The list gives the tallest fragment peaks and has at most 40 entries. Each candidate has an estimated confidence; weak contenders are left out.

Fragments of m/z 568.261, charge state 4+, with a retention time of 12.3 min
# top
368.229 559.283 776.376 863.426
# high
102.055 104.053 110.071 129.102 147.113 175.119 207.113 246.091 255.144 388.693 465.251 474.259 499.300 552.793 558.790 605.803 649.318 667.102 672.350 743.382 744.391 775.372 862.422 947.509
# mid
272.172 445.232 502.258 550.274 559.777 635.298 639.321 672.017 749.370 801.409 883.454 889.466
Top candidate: MPQTGEEAESPQKGDSWQHK (0.60)
Marked peaks:
- 147.113: y1
- 605.803: y10++
- 649.318: y11++
- 749.370: y13++
- 129.102: y1-H2O
- 102.055: Imm-E
- 104.053: Imm-M
- 110.071: Imm-H

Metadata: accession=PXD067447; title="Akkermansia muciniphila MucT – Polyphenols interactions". Source organism: Akkermansia muciniphila ATCC BAA-835. The sample: strain: MucT (ATCC BAA-835); material: cells; medium: basal medium; treatment: vehicle control; time: 12 h. The protease here was trypsin. Precursors were fragmented using HCD; instrument: Orbitrap Exploris 480.